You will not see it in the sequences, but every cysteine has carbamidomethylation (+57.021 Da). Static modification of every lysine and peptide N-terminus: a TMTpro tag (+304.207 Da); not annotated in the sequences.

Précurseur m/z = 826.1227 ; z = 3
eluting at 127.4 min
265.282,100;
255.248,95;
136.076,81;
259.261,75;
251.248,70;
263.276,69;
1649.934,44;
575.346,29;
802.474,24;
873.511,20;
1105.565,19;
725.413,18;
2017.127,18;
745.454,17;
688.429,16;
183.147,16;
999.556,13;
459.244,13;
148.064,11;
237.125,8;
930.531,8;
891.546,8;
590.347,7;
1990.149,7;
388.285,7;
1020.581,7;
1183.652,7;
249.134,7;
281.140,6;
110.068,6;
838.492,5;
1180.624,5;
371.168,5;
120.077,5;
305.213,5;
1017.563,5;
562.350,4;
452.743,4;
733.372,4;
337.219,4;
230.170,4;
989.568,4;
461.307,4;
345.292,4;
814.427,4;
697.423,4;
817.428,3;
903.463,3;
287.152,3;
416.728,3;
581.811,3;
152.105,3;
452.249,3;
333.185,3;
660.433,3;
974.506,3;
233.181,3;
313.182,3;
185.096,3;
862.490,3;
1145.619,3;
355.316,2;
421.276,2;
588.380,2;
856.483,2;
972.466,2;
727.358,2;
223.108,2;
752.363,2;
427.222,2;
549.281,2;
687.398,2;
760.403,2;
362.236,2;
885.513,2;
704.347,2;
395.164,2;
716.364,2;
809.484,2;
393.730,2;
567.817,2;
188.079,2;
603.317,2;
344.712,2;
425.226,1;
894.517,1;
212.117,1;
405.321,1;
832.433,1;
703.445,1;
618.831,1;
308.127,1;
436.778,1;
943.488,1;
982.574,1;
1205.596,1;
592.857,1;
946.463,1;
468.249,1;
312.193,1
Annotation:
ion	m/z
y4	459.24
y5 +K	891.55
y6 +E	1020.58
y7 +Y	1183.65
b1 +G	362.24
b2 +V	461.31
b3 +N	575.35
b4 +I	688.43
b5 +G	745.45
b6 +G	802.47
b7 +A	873.51
b8 +G	930.53
b9 +S	1017.56
b10 +Y	1180.62
b7-NH3	856.48
b9-H2O	999.56
a4	660.43
a9	989.57
internal PLT	312.19
internal YEK	725.41
imm. Y	136.08
whole tag	305.21
Match: GVNIGGAGSYIYEKPLTE 99%
Mass error: -1.8 ppm
Intensity explained: 29%
Bonds covered: 14 of 17

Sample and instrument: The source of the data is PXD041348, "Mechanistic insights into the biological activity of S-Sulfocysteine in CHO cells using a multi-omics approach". This one is from Cricetulus griseus. Experimental condition: run type: fraction series; strain: CHO-K1 GS; material: cells; extract: tryptic peptides, high pH reversed-phase fraction; fraction: fraction 3. The enzyme used for digestion was trypsin. Data were collected on timsTOF Pro.